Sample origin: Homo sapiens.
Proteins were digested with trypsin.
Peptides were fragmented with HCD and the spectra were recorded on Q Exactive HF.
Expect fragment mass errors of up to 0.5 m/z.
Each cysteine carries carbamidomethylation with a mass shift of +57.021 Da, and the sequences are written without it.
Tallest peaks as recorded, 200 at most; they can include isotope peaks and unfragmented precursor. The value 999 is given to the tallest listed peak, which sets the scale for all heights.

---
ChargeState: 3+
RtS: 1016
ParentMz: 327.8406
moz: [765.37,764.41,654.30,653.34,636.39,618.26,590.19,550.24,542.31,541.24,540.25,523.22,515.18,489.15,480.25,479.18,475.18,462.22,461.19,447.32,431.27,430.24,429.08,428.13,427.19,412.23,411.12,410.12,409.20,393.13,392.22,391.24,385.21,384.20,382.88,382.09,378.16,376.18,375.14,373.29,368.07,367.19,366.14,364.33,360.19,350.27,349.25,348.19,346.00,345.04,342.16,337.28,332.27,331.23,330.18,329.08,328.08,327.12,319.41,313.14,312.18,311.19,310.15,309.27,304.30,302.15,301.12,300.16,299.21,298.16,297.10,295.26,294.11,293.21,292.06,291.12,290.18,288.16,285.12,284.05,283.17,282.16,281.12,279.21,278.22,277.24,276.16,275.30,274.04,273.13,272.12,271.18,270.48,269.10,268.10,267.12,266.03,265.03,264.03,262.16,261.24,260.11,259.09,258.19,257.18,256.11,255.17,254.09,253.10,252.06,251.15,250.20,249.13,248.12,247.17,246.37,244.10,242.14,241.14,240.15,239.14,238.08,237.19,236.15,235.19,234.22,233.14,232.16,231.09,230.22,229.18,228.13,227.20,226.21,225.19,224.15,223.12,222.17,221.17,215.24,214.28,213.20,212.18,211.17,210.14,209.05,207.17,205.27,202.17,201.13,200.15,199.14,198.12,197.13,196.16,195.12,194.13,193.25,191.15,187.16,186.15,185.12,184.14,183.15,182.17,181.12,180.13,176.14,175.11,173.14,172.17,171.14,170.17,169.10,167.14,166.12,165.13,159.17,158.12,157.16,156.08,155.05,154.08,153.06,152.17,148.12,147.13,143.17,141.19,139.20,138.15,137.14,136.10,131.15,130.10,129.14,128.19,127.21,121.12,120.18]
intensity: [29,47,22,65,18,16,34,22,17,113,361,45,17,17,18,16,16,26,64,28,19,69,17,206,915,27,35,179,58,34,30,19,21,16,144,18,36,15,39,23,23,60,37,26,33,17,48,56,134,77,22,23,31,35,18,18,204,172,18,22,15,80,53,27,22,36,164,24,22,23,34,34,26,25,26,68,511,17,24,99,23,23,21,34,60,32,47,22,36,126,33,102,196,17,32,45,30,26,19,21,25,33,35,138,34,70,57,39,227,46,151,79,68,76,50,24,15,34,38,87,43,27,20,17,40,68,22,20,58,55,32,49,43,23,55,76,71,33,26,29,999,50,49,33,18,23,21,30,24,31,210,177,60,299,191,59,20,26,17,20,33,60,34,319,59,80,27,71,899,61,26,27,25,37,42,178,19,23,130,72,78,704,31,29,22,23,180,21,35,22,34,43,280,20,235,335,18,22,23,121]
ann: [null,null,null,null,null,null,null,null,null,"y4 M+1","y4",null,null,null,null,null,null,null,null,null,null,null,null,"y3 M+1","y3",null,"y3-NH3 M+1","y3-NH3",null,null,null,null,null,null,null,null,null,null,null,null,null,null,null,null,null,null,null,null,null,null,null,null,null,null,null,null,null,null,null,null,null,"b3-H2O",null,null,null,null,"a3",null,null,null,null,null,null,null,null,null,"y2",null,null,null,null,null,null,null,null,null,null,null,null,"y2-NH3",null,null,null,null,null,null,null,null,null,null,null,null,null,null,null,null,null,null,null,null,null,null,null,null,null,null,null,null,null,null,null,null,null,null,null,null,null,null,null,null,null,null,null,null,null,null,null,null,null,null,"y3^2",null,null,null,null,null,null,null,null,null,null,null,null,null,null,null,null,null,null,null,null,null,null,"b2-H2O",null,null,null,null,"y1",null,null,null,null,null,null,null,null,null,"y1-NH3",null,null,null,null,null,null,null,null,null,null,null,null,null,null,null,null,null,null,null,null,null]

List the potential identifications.
EAQLIHDR (secure, 99%)

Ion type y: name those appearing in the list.
y1, y2, y3 and y4.

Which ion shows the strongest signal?
The m/z 214.28 peak is y3^2, meaning the last 3 residues (HDR), charge 2+.

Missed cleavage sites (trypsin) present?
Zero.